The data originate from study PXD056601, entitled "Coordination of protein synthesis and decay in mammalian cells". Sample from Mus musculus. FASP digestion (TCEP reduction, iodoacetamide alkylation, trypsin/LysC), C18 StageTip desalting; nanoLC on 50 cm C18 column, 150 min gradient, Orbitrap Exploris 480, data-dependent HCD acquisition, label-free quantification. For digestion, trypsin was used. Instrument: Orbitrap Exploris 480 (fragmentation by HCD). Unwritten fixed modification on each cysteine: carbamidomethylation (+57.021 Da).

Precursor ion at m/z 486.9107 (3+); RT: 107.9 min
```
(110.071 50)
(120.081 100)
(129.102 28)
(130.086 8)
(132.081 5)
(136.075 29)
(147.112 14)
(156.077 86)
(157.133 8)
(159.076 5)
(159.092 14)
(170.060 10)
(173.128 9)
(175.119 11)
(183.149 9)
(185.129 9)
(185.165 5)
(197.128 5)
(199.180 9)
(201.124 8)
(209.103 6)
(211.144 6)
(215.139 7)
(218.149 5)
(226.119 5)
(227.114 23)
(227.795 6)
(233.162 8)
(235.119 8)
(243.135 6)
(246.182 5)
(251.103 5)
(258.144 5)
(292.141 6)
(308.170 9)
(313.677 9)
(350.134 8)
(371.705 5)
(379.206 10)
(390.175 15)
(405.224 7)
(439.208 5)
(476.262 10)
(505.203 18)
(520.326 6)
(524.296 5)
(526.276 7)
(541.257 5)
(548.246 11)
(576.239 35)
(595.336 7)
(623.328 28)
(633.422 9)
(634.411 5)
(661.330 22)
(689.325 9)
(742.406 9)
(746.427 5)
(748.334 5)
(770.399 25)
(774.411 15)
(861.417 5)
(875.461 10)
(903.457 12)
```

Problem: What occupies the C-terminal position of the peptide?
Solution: H, histidine.

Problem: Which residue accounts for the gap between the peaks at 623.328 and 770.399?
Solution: It works out to 147.071, which fits phenylalanine (F) (residue mass 147.068).

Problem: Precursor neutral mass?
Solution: 1457.710 Da, from (m/z − 1.00728) × 3.

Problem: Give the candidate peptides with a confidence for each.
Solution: FPHGIAFLADYAH
Estimated confidence: secure
Alternatives: -

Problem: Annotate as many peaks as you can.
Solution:
156.077,y(1) +H
227.114,y(2) +A
390.175,y(3) +Y
505.203,y(4) +D
576.239,y(5) +A
689.325,y(6) +L
439.208,b(4)
623.328,b(6) +IA
770.399,b(7) +F
209.103,y(2)-H2O
526.276,b(10)-H2O(2+)
595.336,a(6)
742.406,a(7)
157.133,IA-CO internal
185.129,IA internal
235.119,PH internal
292.141,PHG internal
308.170,HGI internal
350.134,ADY internal
379.206,HGIA internal
405.224,PHGI internal
476.262,PHGIA internal
110.071,imm(H)
120.081,imm(F)
136.075,imm(Y)